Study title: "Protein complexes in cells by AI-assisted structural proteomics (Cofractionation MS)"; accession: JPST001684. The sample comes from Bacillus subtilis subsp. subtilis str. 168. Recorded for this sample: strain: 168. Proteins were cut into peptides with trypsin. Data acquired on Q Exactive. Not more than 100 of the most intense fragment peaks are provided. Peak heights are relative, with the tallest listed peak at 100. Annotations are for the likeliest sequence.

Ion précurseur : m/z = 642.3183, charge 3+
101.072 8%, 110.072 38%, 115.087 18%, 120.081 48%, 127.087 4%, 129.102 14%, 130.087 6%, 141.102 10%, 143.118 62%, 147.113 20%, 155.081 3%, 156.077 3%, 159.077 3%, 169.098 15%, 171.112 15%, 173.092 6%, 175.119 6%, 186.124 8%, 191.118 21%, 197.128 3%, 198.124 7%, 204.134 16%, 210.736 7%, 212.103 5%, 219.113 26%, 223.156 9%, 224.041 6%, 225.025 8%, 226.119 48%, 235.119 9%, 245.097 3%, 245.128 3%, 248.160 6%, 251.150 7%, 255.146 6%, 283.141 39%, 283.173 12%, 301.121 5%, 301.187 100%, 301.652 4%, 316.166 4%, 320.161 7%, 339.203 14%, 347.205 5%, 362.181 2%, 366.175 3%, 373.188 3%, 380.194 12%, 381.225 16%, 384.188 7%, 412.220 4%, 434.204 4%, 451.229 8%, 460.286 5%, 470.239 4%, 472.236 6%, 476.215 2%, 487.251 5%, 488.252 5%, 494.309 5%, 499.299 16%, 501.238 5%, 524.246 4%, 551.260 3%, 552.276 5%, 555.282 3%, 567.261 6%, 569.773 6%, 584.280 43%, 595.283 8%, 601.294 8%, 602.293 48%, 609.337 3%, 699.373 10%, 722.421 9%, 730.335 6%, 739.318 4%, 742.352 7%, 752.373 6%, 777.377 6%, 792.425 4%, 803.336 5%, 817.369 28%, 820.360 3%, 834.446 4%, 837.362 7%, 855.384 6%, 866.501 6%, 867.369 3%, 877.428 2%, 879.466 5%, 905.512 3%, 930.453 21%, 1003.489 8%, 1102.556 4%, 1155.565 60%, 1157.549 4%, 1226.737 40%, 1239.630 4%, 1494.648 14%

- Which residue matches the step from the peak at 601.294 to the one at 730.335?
  Measured gap 129.041 versus residue mass 129.043: a match to glutamate (E).

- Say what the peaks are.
  imm. Q at 101.072, imm. F at 120.081, int. PG-CO at 127.087, y1-H2O at 129.102, y1-NH3 at 130.087, int. PA-CO at 141.102, y1 at 147.113, int. PG at 155.081, int. PA at 169.098, int. AT at 173.092, y2-H2O at 186.124, a2 at 191.118, int. PQ-CO at 198.124, y2 at 204.134, int. NP at 212.103, b2 at 219.113, int. PQ at 226.119, int. PAN at 283.141, y3 at 301.187, b3 at 320.161, int. PQL at 339.203, int. PANP at 380.194, int. TPAN at 384.188, y4-H2O at 412.220, int. PANPA at 451.229, b5-H2O at 470.239, y5 at 487.251, b5 at 488.252, int. PQLSE at 555.282, y11-NH3++ at 569.773, b6-H2O at 584.280, y6 at 601.294, b6 at 602.293, y7 at 730.335, b8-H2O at 752.373, y8 at 817.369, y9 at 930.453, y11 at 1155.565

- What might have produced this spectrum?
  FATPANPAPQLSENGEPGK [99%]

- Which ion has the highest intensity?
  Ion: y3. m/z: 301.187. Corresponds to the last 3 residues (PGK), charge 1+.